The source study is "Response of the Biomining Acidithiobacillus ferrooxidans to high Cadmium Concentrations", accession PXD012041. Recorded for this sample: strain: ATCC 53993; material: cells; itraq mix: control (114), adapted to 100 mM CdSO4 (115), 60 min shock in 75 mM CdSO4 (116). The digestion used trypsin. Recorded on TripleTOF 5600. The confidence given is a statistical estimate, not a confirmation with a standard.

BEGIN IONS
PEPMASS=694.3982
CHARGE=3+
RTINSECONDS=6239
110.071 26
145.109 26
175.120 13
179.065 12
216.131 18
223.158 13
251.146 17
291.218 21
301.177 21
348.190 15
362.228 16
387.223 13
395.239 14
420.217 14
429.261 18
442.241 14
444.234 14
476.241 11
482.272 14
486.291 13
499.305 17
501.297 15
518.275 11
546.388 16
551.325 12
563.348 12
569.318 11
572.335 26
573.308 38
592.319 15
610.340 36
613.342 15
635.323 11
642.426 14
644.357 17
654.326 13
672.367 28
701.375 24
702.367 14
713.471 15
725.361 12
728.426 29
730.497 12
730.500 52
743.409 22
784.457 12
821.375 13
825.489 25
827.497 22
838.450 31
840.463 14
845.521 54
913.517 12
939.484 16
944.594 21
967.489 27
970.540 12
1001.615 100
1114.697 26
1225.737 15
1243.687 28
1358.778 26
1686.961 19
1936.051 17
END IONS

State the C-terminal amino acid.
The residue is arginine (R).

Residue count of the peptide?
16 amino acid residues.

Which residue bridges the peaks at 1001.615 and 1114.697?
The match is leucine or isoleucine (L/I): gap 113.082, residue mass 113.084.

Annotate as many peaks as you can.
175.120 → y1 +R
546.388 → y3 +K[iTRAQ4plex]V
730.500 → y5 +AL
845.521 → y6 +D
944.594 → y7 +V
1001.615 → y8 +G
1114.697 → y9 +L
1358.778 → y11 +DE
1686.961 → y14 +SQL
610.340 → b4
838.450 → b6 +LD
967.489 → b7 +E
713.471 → y5-17
1225.737 → y10-18
110.071 → imm. H
145.109 → tag ion

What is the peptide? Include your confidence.
[iTRAQ4plex]-HLSQLDELGVDALK[iTRAQ4plex]VR (prob. 99%)

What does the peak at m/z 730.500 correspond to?
The peak at m/z 730.500 belongs to y5, i.e. the last 5 residues (ALKVR), charge 1+.

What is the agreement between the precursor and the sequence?
Compared with the calculated m/z (694.4034), the error amounts to -7.5 ppm.